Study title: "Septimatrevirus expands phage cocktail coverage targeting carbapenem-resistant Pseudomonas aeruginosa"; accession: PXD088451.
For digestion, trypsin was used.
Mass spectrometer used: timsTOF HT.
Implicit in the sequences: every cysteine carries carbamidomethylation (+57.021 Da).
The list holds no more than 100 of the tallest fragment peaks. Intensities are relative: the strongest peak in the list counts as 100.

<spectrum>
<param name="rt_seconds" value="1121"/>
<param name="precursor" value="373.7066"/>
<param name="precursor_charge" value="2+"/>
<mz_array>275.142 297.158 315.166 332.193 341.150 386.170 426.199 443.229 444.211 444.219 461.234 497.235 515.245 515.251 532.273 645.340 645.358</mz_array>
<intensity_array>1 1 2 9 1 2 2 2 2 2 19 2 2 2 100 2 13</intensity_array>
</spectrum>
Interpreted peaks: y5 532.27; y4 461.23; y6 645.36; y3 332.19; y5-NH3 515.25; y3-NH3 315.17; y4-H2O 443.23; internal AEGQ 386.17; y4-NH3 444.21
Best candidate: TLAEGQK
Probability: 99%
Modifications: none
Formula: C31H55N9O12
Theoretical neutral mass: 745.3970 Da
Precursor error: +2.2 ppm
Intensity explained: 91%
Cleavages seen: 4 of 6
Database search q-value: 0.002
Residues the ladder does not order: G5-K7